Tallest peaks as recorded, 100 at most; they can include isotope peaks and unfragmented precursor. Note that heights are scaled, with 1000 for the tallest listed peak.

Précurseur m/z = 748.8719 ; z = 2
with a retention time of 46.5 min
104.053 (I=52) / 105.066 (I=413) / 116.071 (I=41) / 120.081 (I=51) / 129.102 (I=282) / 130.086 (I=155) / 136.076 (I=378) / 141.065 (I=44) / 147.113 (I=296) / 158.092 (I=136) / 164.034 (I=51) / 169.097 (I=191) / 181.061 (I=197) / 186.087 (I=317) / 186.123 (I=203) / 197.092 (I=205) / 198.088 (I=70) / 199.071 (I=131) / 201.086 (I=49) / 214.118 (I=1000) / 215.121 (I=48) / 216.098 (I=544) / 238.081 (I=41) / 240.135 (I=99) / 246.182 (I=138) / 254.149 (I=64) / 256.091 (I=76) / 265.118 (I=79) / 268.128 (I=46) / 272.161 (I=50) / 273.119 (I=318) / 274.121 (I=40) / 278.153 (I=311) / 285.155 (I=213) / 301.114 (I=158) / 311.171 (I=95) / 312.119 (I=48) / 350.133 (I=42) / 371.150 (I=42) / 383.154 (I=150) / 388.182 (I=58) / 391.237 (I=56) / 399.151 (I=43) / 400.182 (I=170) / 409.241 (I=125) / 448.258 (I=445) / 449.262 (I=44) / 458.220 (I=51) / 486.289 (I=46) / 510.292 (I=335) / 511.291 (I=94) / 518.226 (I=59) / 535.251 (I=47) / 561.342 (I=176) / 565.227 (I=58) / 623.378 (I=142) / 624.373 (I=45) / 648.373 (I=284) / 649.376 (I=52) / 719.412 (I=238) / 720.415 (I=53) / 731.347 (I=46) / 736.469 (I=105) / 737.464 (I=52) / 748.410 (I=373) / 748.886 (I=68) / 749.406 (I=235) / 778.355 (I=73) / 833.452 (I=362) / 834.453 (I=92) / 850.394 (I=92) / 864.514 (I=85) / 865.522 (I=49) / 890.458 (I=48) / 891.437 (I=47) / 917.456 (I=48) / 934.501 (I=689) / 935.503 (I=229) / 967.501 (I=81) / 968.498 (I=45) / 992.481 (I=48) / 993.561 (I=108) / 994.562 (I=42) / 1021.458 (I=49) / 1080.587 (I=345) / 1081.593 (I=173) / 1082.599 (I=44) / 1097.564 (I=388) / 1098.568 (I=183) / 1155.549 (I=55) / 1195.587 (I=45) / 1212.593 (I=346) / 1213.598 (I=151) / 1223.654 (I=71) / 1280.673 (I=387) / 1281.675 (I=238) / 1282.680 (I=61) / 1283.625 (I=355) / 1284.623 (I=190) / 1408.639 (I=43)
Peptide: VNADYTNASIGIMK
Est. probability: 0.99
Modifications: none
Elemental formula: C64H105N17O22S
Precursor mass error: -3.2 ppm
Intensity explained: 62%
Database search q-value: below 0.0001
Measured neutral mass: 1495.729 Da
Order not fixed by the main ion series: V1-N2
Assignments:
104.053,Imm-M
129.102,y1-H2O
130.086,y1-NH3
136.076,Imm-Y
147.113,y1
158.092,int NA-CO
186.087,int NA
186.123,a2
197.092,b2-NH3
198.088,int TN-H2O
214.118,b2
215.121,b2 iso1
216.098,int TN
254.149,int ASI-H2O
265.118,int YT
268.128,b3-NH3
272.161,int ASI
273.119,int NAS
274.121,int NAS iso1
278.153,y2
285.155,b3
301.114,int NAD
350.133,int ADY
383.154,b4-NH3
391.237,y3
400.182,b4
448.258,y4
449.262,y4 iso1
561.342,y5
648.373,y6
649.376,y6 iso1
719.412,y7
720.415,y7 iso1
833.452,y8
834.453,y8 iso1
934.501,y9
935.503,y9 iso1
1097.564,y10
1098.568,y10 iso1
1212.593,y11
1213.598,y11 iso1
1283.625,y12
1284.623,y12 iso1

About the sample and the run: The origin of the sample is Maribacter sp. MAR_2009_72. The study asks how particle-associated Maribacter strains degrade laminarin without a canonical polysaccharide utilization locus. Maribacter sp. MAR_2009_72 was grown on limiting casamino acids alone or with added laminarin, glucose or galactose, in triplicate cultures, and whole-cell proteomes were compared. Sample conditions: strain: MAR_2009_72 (DSM 29384); material: cells; medium: HaHa_100V with 0.3 g/L casamino acids; treatment: galactose; dose: 2 g/L; time: harvest at OD600 0.25. Protein cleavage by trypsin. Instrument used: Q Exactive HF. Fragmentation used: HCD.